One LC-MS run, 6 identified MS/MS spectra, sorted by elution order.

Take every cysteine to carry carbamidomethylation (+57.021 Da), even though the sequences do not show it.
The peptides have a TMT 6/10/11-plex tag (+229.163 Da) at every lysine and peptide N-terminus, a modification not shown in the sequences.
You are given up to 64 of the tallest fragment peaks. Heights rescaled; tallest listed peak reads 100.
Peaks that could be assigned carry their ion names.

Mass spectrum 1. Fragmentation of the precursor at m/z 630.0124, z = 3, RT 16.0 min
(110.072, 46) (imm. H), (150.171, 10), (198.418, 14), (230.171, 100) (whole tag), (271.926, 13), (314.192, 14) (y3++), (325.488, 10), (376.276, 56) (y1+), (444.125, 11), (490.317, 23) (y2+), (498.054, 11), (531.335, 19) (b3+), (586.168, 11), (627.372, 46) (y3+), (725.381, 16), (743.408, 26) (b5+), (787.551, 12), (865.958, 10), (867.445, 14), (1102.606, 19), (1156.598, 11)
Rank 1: VTTPDTSTTQHNK
Probability: 90%
Also possible: n/a
Chemical formula: C74[13C]8H136N20[15N]2O28 | Mass error: +2.7 ppm | Explained intensity: 67% | Species: Homo sapiens | Precursor neutral mass: 1887.015 Da | Order not shown by the fragments: V1-T3, P4-D5, T6-Q10

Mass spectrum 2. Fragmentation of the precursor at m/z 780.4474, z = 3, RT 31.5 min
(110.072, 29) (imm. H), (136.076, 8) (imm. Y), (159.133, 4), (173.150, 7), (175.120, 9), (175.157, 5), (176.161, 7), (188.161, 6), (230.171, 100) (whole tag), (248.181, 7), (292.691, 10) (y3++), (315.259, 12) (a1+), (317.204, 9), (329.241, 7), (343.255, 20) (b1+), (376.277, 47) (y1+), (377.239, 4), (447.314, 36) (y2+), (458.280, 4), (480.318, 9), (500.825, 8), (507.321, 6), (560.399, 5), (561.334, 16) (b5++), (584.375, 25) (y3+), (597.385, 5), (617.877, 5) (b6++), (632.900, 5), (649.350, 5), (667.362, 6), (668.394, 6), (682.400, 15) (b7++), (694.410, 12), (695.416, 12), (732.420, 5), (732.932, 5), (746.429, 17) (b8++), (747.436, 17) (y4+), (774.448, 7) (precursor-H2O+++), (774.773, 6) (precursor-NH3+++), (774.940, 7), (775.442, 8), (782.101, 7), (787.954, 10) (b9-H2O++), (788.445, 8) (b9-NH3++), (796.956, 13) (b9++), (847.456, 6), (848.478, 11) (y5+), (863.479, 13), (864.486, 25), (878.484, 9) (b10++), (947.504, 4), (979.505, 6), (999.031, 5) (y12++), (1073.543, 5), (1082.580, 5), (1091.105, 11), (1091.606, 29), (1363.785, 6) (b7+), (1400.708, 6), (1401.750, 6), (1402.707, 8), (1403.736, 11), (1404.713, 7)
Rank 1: LYKEELEQTYHAK
Probability: 99%
Also possible: n/a
Chemical formula: C99[13C]12H174N21[15N]3O30 | Mass error: +2.7 ppm | Explained intensity: 57% | Species: Homo sapiens | Precursor neutral mass: 2338.320 Da | Order not shown by the fragments: Y2-E5

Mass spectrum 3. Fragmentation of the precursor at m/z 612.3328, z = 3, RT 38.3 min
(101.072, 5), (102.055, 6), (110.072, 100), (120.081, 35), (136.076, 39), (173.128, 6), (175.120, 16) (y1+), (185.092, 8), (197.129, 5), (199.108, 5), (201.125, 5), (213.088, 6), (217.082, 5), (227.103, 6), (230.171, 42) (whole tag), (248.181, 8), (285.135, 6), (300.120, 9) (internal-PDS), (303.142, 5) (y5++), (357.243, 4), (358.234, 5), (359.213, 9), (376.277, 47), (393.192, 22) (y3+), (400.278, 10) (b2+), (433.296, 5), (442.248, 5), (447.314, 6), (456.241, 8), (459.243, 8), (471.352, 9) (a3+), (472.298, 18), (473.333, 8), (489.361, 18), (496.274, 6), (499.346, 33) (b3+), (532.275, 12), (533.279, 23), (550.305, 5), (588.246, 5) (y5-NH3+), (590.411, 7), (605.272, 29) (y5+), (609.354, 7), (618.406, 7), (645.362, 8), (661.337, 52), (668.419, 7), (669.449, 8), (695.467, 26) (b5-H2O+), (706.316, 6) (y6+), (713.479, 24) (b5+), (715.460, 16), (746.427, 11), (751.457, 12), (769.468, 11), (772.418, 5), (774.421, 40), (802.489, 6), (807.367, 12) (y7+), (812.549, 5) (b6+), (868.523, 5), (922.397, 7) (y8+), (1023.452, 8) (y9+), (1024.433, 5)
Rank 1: LGVLTVTDTTPDSMR
Probability: 99%
Also possible: n/a
Chemical formula: C75[13C]4H136N19[15N]O27S | Mass error: +3.1 ppm | Explained intensity: 30% | Precursor neutral mass: 1833.977 Da | Order not shown by the fragments: L1-G2, L4-T5, P11-D12, S13-M14
Likely co-fragmented peptide: EIPVTVYSPEIK [z=3] - y1+ 376.277, b2+ 472.298, y2+ 489.361, y3+ 618.406, b4+ 668.419, y4+ 715.460, b5+ 769.468, y5+ 802.489

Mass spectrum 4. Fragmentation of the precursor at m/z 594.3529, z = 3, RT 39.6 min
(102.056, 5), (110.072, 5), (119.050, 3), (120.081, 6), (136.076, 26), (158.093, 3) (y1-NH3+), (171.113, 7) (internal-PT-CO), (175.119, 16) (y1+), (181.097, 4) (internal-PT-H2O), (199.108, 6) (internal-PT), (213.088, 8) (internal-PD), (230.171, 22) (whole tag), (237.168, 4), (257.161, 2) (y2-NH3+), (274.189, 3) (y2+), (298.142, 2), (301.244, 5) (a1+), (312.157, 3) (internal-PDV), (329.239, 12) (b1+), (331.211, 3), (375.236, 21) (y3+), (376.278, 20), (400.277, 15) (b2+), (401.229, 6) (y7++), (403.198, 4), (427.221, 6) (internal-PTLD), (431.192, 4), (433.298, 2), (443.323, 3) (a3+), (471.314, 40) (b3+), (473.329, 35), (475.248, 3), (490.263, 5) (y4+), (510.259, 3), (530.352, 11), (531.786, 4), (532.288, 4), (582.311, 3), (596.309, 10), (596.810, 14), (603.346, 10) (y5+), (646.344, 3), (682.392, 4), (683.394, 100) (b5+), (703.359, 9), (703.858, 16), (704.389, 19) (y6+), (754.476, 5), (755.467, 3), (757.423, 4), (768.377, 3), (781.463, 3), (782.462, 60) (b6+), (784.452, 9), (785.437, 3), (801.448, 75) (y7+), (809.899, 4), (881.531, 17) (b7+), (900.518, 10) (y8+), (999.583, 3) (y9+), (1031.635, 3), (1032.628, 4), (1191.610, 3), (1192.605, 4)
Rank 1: VAAPDVVVPTLDTVR
Probability: 99%
Also possible: n/a
Chemical formula: C77[13C]4H138N19[15N]O24 | Mass error: +4.0 ppm | Explained intensity: 66% | Species: Homo sapiens | Precursor neutral mass: 1780.037 Da | Order not shown by the fragments: P4-D5

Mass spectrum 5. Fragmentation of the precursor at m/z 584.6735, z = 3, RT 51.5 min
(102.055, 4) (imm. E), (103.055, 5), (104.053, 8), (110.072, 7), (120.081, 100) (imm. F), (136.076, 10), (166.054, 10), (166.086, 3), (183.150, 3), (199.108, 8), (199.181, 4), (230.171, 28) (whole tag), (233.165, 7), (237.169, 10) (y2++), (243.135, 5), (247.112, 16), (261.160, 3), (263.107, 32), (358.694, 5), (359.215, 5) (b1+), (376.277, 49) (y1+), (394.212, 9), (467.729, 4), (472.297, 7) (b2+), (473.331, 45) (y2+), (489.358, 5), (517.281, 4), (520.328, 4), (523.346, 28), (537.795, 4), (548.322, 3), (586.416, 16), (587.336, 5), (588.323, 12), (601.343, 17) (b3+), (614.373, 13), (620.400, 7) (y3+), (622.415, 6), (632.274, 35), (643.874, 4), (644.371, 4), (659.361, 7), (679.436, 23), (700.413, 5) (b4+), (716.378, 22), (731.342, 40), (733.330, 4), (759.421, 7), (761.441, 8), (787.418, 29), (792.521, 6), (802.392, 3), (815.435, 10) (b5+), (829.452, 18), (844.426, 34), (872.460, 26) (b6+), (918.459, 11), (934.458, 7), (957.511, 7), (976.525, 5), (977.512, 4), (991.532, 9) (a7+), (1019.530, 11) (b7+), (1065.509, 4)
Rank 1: EIEVDGFLFPK
Probability: 99%
Also possible: n/a
Chemical formula: C78[13C]8H132N14[15N]2O22 | Mass error: +4.3 ppm | Explained intensity: 39% | Species: Homo sapiens | Precursor neutral mass: 1750.999 Da | Order not shown by the fragments: none

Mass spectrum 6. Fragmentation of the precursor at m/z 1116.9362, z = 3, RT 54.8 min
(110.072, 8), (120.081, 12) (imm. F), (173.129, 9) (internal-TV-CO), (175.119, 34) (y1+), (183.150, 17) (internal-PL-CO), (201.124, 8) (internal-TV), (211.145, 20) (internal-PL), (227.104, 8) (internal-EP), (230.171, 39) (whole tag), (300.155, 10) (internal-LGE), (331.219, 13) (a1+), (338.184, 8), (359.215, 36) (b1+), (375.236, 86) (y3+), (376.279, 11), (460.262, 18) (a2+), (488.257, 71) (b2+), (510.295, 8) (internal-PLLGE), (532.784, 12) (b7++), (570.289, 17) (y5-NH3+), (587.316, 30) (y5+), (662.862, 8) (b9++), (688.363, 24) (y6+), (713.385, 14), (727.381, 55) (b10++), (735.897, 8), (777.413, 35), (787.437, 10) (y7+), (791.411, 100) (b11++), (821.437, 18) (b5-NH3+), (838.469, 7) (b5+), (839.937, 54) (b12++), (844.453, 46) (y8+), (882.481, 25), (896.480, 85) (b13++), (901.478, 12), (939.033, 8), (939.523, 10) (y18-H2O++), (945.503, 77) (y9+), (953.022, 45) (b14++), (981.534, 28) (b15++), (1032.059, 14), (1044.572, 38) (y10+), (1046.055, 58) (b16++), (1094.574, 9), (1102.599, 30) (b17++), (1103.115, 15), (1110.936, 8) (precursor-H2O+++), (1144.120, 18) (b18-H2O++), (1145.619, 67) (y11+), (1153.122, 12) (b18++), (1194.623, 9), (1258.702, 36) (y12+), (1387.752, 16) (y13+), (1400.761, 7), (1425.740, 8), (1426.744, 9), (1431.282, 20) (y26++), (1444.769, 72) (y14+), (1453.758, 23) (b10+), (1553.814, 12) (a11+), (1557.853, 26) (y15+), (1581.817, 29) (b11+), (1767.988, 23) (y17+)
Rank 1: EEPPRPEFLEQPLLGELTVTGVTPDSLR
Probability: 99%
Also possible: n/a
Chemical formula: C147[13C]4H243N36[15N]O48 | Mass error: +1.6 ppm | Explained intensity: 88% | Species: Homo sapiens | Precursor neutral mass: 3347.787 Da | Order not shown by the fragments: P3-R5, P6-E7, F8-L9, P24-D25, S26-L27

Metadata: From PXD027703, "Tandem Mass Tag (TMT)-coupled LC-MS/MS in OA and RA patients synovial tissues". Taxon: Homo sapiens. The sample: run type: fraction series; material: synovial tissue; mixed groups: rheumatoid arthritis pools and osteoarthritis pools; extract: high pH reversed-phase peptide fraction. The protease here was trypsin. The mass spectrometer used was Q Exactive, with HCD as the fragmentation method.